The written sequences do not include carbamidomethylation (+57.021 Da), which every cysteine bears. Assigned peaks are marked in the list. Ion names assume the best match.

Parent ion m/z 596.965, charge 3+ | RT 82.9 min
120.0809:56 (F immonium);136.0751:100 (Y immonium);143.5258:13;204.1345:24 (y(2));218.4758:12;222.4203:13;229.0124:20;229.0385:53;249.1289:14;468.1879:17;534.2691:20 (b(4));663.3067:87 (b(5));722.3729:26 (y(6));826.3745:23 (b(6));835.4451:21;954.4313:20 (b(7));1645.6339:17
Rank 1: RFTEEYQLFEELGK
Match probability: 90%
Calculated mass: 1787.8730 Da
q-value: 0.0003
Species: Homo sapiens
Neutral mass: 1787.873 Da
Order taken from the database: R1-E4, F9-L12, G13-K14

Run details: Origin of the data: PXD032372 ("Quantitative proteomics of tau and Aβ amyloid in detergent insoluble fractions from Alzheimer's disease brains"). The sample was obtained from Homo sapiens. The sample: material: frontal cortex; clinical group: Alzheimer's disease. The protein sample was treated with trypsin for digestion. The mass spectrometer used was Orbitrap Eclipse, with HCD as the fragmentation method.